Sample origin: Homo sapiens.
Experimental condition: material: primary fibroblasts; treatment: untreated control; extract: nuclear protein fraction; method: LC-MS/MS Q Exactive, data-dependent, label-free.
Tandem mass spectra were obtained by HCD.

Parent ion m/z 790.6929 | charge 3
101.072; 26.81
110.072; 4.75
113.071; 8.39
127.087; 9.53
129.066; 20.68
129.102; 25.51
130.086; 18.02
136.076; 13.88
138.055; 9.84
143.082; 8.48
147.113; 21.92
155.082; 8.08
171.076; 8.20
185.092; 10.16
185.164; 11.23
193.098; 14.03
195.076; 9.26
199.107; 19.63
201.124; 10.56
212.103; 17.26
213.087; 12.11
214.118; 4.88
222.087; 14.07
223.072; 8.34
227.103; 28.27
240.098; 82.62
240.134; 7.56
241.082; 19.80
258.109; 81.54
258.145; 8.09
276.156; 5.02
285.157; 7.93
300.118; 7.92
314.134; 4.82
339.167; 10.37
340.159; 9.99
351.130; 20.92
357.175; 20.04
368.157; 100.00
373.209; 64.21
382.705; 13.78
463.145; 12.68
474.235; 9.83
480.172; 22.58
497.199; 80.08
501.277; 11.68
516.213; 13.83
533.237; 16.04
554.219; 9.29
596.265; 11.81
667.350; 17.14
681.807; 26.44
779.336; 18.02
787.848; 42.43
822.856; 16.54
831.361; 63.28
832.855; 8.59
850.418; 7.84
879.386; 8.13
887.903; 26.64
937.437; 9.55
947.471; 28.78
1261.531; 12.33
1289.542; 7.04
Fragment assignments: y1 +K (147.113), y2 +E (276.156), y3 +P (373.209), y4 +C[Carbamidomethyl] (533.237), y11^2 (681.807), y13^2 +PD (787.848), y14^2 +S (831.361), y15^2 +I (887.903), y16^2 +V (937.437), b2 +[Gln->pyro-Glu]-QQ (240.098), b3 +Q (368.157), b4 +E (497.199), b5 +V (596.265), y1-H2O (129.102), y1-NH3 (130.086), y2-H2O (258.145), y4-NH3 (516.213), y13-NH3^2 (779.336), y14-NH3^2 (822.856), y15-NH3^2 (879.386), b2-H2O (222.087), b2-NH3 (223.072), b3-NH3 (351.130), b4-NH3 (480.172), a2 (212.103), a3 (340.159), int SP (185.092), int PE-CO (199.107), int IS (201.124), int PD (213.087), int PE (227.103), int QE (258.109), int SPD (300.118), int PDT (314.134), int QEV-H2O (339.167), int QEV (357.175), imm. Q (101.072)
Best candidate: [Gln->pyro-Glu]-QQQEVISPDTTERNNNC[Carbamidomethyl]PEK
Confidence: 99%
PTMs: cyclisation to pyroglutamate on the N-terminus and carbamidomethylation on C17; Elemental formula: C95H152N30O39S; Theoretical neutral mass: 2369.0554 Da; Mass error: +0.6 ppm; Bonds covered: 11 of 19; Protein match: Collagen alpha-2(VI) chain (COL6A2, P12110); Protein positions: 21-40; Protein's organism: Homo sapiens; Stretches of unproven order: Q1-Q2, P8-D9, T10-N16